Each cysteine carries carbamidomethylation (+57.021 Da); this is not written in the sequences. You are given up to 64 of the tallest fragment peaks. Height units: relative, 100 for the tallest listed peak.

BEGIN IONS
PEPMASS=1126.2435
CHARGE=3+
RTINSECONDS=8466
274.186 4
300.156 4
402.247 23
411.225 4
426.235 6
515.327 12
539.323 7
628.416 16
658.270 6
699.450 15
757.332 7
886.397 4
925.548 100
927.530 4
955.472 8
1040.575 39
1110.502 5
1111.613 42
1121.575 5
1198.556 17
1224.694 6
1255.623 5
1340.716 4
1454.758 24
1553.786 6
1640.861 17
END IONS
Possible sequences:
  NLDDAEVEQLAPLTNLSVDDLADPEALLGAVR - highly likely
Formula: C145H238N38O54
Explained intensity: 91%
Cleavages seen: 14 of 31
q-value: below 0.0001
Neutral mass: 3375.709 Da
Fragment annotation:
274.19: y2
300.16: internal-AEV
402.25: y4
411.23: internal-PEAL
426.24: internal-PLTN
515.33: y5
539.32: internal-PLTNL
628.42: y6
658.27: b6
699.45: y7
757.33: b7
925.55: y9
1040.58: y10
1110.50: b10-NH3
1111.61: y11
1198.56: b11
1224.69: y12
1454.76: y14
1640.86: y16

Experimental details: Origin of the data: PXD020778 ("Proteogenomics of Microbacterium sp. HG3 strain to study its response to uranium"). The sample was taken from Microbacterium sp. enzyme=trypsin. The experiment used Q Exactive HF as its mass spectrometer.